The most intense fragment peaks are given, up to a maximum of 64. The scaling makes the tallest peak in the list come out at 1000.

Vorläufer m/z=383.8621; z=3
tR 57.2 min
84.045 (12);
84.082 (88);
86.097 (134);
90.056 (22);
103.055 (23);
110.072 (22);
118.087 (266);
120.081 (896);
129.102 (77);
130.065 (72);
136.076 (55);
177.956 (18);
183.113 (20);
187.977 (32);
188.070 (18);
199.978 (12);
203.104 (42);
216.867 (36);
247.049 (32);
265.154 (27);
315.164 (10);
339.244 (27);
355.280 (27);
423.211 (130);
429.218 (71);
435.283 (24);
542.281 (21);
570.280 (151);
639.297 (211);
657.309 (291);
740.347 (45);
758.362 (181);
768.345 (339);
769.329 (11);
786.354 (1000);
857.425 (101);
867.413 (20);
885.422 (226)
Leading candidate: REHFSEVFV
Assignment confidence: near certain
Elemental formula: C53H76N14O15
Precursor mass error: +2.6 ppm
Bonds covered: 6 of 8
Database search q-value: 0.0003
From protein: 5'-3' exoribonuclease 1 (XRN1, Q8IZH2)
Residues: 348-356
Taxon: Homo sapiens
Peak identities: 84.045 immonium E-H2O; 110.072 immonium H; 118.087 y1; 120.081 immonium F; 203.104 b3-H2O++; 265.154 y2; 423.211 b3; 542.281 a4; 570.280 b4; 639.297 b5-H2O; 657.309 b5; 758.362 a6; 768.345 b6-H2O; 769.329 b6-NH3; 786.354 b6; 857.425 a7; 867.413 b7-H2O; 885.422 b7

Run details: Taxonomy: Homo sapiens. Conditions of this sample: extract: MHC class I immunoprecipitated peptides. No enzymatic digestion preceded the measurement of these peptides. Spectra were acquired on orbitrap.